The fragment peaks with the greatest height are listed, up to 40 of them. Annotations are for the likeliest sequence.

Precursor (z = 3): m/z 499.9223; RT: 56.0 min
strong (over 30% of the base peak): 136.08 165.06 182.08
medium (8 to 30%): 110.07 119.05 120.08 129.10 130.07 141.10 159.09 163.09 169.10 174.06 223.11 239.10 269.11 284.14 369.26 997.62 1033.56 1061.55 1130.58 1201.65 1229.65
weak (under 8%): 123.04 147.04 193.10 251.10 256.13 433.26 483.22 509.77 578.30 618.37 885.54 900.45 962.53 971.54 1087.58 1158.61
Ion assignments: imm(Y) (136.08) | int(AP-CO) (141.10) | imm(W) (159.09) | int(AP) (169.10) | y1 (182.08) | y2-H2O (251.10) | y2 (269.11) | b3 (433.26) | b5 (618.37) | a9 (1033.56) | b9 (1061.55) | b10 (1158.61) | a11 (1201.65) | b11 (1229.65)
Call: RYLGKEGWAPASY (very strong, 99%)
Formula: C70H100N18O19; Source protein: SH3 and PX domain-containing protein 2A (SH3PXD2A, Q5TCZ1); Residues: 307-319

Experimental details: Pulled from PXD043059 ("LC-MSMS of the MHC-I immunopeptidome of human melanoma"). The sample was obtained from Homo sapiens. Conditions of this sample: extract: MHC class I immunoprecipitated peptides. The analysis was done without digesting the sample with a protease. Measured on orbitrap.